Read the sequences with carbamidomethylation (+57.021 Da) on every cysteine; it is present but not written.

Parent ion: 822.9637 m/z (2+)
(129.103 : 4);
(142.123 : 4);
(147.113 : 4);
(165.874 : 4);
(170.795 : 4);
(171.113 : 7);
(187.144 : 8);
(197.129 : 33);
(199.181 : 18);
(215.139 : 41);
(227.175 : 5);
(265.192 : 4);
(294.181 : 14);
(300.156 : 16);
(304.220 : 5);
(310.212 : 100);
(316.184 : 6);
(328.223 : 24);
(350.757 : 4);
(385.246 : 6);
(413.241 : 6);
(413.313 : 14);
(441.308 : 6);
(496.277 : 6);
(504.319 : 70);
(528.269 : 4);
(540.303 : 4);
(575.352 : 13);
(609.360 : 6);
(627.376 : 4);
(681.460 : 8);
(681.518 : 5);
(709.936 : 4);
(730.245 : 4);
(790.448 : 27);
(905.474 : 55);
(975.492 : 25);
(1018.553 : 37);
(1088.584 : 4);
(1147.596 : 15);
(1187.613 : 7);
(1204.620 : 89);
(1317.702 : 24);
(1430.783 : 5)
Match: LTLIGELDGGTAPLFK, probability 0.99
Modified residues: none; Chemical formula: C76H125N17O23; Theoretical neutral mass: 1643.9134 Da; Precursor mass error: -0.4 ppm; Share of listed intensity explained: 86%; Protein's organism: Synechocystis sp.; Measured neutral mass: 1643.913 Da; Order not fixed by the main ion series: L1-T2, G9-T11, P13-L14
Fragment ions:
(129.103 : 4) [y1-18];
(142.123 : 4) [?];
(147.113 : 4) [y1];
(165.874 : 4) [?];
(170.795 : 4) [?];
(171.113 : 7) [int. IG];
(187.144 : 8) [a2];
(197.129 : 33) [b2-18];
(199.181 : 18) [int. LI-28];
(215.139 : 41) [b2];
(227.175 : 5) [int. LI];
(265.192 : 4) [?];
(294.181 : 14) [y2];
(300.156 : 16) [int. IGE];
(304.220 : 5) [?];
(310.212 : 100) [b3-18];
(316.184 : 6) [?];
(328.223 : 24) [b3];
(350.757 : 4) [?];
(385.246 : 6) [int. TLIG];
(413.241 : 6) [int. LIGE];
(413.313 : 14) [a4];
(441.308 : 6) [b4];
(496.277 : 6) [?];
(504.319 : 70) [y4];
(528.269 : 4) [?];
(540.303 : 4) [?];
(575.352 : 13) [y5];
(609.360 : 6) [b6-18];
(627.376 : 4) [b6];
(681.460 : 8) [?];
(681.518 : 5) [?];
(709.936 : 4) [?];
(730.245 : 4) [?];
(790.448 : 27) [y8];
(905.474 : 55) [y9];
(975.492 : 25) [?];
(1018.553 : 37) [y10];
(1088.584 : 4) [?];
(1147.596 : 15) [y11];
(1187.613 : 7) [?];
(1204.620 : 89) [y12];
(1317.702 : 24) [y13];
(1430.783 : 5) [y14]

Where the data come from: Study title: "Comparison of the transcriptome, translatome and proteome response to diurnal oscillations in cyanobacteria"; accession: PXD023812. The sample analysed here came from Synechocystis sp. PCC 6803 substr. GT-I. Protein cleavage by trypsin. Fragmentation was carried out by HCD, with Q Exactive HF as the instrument.